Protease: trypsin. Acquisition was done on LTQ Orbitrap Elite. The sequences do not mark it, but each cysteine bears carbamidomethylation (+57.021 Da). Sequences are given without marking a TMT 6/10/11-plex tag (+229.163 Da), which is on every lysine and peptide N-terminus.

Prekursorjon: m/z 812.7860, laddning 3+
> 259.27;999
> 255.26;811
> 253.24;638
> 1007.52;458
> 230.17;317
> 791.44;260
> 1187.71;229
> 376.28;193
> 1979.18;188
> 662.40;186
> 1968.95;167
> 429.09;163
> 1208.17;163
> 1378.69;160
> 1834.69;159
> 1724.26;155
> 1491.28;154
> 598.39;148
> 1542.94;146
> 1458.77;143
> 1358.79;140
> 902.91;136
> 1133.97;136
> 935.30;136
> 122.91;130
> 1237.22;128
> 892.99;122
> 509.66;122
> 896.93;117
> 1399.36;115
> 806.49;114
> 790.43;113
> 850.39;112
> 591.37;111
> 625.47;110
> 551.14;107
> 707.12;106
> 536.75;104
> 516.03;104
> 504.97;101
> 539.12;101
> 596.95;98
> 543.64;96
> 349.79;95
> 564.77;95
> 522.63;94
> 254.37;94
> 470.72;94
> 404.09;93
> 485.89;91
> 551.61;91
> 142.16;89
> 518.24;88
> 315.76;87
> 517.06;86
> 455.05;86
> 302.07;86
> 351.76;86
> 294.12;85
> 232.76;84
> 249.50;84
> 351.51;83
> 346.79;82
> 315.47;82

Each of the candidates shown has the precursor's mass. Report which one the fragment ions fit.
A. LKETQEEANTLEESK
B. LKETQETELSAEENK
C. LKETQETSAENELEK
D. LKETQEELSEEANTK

Choice D (LKETQEELSEEANTK).

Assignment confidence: almost certain, 99%
Peak labels: y_1 at 376.28 | y_3 at 591.37 | y_4 at 662.40 | y_5 at 791.44 | y_7 at 1007.52 | y_10 at 1378.69 | b_6 at 1187.71 | whole tag at 230.17